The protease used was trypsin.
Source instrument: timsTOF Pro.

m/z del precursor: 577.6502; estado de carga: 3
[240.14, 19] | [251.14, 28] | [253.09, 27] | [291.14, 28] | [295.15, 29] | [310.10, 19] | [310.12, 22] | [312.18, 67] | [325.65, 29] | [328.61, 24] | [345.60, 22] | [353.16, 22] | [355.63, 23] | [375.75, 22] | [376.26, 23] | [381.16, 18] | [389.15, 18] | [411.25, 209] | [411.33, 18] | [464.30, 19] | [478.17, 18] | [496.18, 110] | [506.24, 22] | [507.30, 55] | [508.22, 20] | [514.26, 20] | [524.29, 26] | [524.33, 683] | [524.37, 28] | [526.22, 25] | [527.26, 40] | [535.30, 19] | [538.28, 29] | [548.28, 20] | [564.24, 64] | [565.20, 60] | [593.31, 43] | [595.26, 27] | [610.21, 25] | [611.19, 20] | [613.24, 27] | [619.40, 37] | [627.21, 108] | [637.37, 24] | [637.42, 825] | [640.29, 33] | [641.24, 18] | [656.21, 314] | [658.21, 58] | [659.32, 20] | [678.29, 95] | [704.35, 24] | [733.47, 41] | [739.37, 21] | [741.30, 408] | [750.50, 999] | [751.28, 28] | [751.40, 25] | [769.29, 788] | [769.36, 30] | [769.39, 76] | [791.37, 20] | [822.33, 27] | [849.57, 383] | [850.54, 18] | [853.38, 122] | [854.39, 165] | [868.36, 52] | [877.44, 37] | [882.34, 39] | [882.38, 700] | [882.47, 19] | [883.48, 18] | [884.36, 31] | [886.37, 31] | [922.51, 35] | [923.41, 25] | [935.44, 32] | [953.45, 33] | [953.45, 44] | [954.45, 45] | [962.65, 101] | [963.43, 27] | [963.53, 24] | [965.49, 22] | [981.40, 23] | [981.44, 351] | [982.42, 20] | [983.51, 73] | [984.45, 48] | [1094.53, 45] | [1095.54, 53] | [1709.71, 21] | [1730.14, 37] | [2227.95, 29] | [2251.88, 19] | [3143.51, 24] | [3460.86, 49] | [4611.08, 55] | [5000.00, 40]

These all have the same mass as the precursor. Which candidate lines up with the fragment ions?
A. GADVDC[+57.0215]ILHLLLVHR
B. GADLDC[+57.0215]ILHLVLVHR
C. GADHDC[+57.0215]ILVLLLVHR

C

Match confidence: secure
Fragment assignments: {"253.09": "internal-DH", "295.15": "y2-NH3", "312.18": "y2", "328.61": "b6 2+", "353.16": "a4", "375.75": "y6 2+", "381.16": "b4", "411.25": "y3", "478.17": "b5-H2O", "496.18": "b5", "507.30": "y4-NH3", "524.33": "y4", "637.42": "y5", "656.21": "b6", "733.47": "y6-NH3", "741.30": "a7", "750.50": "y6", "751.28": "b7-H2O", "769.29": "b7", "849.57": "y7", "854.39": "a8", "882.38": "b8", "953.45": "a9", "954.45": "a9 isotope", "962.65": "y8", "963.43": "b9-H2O", "981.44": "b9", "1094.53": "b10", "1095.54": "b10 isotope"}